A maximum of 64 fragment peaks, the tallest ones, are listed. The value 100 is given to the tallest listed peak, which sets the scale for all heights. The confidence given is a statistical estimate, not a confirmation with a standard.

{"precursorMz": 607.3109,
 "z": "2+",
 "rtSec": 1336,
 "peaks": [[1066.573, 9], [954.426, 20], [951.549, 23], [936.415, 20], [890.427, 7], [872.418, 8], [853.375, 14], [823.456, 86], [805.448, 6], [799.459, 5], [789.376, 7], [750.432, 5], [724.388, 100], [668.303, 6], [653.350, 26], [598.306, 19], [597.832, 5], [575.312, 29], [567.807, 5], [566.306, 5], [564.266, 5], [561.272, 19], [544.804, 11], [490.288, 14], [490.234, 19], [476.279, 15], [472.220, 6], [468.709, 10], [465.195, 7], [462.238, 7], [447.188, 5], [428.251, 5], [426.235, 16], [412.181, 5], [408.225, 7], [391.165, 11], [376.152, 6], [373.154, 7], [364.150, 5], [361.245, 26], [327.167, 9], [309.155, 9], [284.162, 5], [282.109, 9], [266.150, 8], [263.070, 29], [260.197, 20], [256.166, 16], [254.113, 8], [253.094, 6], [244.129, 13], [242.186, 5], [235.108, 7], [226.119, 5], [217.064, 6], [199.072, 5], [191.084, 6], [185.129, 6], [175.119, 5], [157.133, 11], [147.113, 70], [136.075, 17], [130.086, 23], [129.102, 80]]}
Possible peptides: {"M[+15.9949]DKVAYETLK": "99%"}
PTMs: oxidation on M1
Theoretical neutral mass: 1212.6060 Da
Intensity explained: 82%
Bonds covered: 9 of 9
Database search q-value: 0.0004
Taxon: Flavobacterium johnsoniae
Observed mass: 1212.607 Da
Assigned peaks: 129.102 -> y1-H2O; 130.086 -> y1-NH3; 136.075 -> imm Y; 147.113 -> y1; 199.072 -> b2-CH4SO; 235.108 -> AY internal; 242.186 -> y2-H2O; 244.129 -> DK internal; 260.197 -> y2; 263.070 -> b2; 327.167 -> b3-CH4SO; 361.245 -> y3; 364.150 -> AYE internal; 373.154 -> b3-H2O; 391.165 -> b3; 426.235 -> b4-CH4SO; 462.238 -> a4; 465.195 -> AYET internal; 468.709 -> b8-H2O 2+; 472.220 -> b4-H2O; 476.279 -> y8 2+; 490.234 -> b4; 490.288 -> y4; 561.272 -> b5; 575.312 -> prec-CH4SO 2+; 598.306 -> prec-H2O 2+; 653.350 -> y5; 724.388 -> y6; 789.376 -> b7-CH4SO; 805.448 -> y7-H2O; 823.456 -> y7; 853.375 -> b7; 890.427 -> b8-CH4SO; 936.415 -> b8-H2O; 951.549 -> y8; 954.426 -> b8; 1066.573 -> y9

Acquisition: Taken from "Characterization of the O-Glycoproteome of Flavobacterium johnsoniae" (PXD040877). Sampled organism(s): Flavobacterium johnsoniae UW101. The sample: strain: UW101; extract: SDS-PAGE gel bands, trypsin digest. Proteins were cut into peptides with trypsin. The spectra were recorded on Orbitrap Fusion Lumos.